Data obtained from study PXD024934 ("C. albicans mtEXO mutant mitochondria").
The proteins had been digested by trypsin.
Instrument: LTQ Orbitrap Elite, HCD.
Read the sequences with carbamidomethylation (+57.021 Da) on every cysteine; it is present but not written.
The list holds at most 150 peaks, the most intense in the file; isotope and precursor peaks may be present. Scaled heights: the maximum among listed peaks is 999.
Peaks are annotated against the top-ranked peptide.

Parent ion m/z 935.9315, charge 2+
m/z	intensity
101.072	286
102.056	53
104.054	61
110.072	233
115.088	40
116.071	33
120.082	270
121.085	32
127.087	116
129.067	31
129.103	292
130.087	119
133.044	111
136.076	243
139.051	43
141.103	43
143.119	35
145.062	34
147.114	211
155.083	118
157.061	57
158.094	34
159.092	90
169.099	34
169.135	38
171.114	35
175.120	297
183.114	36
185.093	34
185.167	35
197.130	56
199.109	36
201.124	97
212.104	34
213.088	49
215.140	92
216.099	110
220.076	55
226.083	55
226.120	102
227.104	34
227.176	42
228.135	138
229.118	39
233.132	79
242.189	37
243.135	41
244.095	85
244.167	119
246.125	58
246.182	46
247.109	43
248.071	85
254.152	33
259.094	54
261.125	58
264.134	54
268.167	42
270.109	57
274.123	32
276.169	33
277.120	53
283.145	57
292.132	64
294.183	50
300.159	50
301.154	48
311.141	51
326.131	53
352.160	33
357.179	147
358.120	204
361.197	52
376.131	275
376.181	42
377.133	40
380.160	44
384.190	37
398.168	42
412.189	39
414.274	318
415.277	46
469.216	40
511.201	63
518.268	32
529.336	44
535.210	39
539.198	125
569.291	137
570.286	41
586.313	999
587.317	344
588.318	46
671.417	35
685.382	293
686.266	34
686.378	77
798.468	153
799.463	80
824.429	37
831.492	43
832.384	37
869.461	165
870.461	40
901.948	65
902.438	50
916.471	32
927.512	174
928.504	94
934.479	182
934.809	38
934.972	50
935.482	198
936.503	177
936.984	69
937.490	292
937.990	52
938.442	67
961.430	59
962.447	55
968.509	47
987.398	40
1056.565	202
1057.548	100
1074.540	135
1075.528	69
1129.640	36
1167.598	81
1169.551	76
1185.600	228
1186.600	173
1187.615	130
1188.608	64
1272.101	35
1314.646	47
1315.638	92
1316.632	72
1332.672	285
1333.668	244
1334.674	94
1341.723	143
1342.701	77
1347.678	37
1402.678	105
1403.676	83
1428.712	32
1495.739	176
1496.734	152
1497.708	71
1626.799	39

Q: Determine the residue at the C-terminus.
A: R = arginine.

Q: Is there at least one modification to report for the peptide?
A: No, there is none to report.

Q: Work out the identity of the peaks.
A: {"101.072": "imm. Q", "102.056": "imm. E", "120.082": "imm. F", "121.085": "imm. F M+1", "133.044": "a1", "136.076": "imm. Y", "158.094": "y1-NH3", "159.092": "imm. W", "169.135": "VP-CO internal", "175.120": "y1", "197.130": "VP internal", "215.140": "EI-CO internal", "216.099": "SQ internal", "220.076": "a2", "226.120": "PQ internal", "243.135": "EI internal", "248.071": "b2", "259.094": "EE internal", "264.134": "QY-CO internal", "277.120": "FE internal", "283.145": "YF-CO internal", "292.132": "QY internal", "311.141": "YF internal", "358.120": "b3-H2O", "361.197": "y2", "376.131": "b3", "377.133": "b3 M+1", "511.201": "a4", "535.210": "FEEE internal", "539.198": "b4", "569.291": "y4-NH3", "586.313": "y4", "587.317": "y4 M+1", "588.318": "y4 M+2", "685.382": "y5", "686.266": "b5", "798.468": "y6", "927.512": "y7", "1056.565": "y8", "1167.598": "y9-H2O", "1185.600": "y9", "1186.600": "y9 M+1", "1314.646": "y10-H2O", "1315.638": "y10-NH3", "1316.632": "y10-NH3 M+1", "1332.672": "y10", "1333.668": "y10 M+1", "1334.674": "y10 M+2", "1495.739": "y11", "1496.734": "y11 M+1"}

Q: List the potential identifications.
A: CSQYFEEEIVPQWR
Confidence: 0.99

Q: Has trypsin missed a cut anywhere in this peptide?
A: None were missed.

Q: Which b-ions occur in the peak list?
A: b2, b3, b4 and b5.

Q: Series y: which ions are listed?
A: y1, y2, y4, y5, y6, y7, y8, y9, y10 and y11.

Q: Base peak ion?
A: m/z 586.313 is assigned as y4, that is, the last 4 residues (PQWR), charge 1+.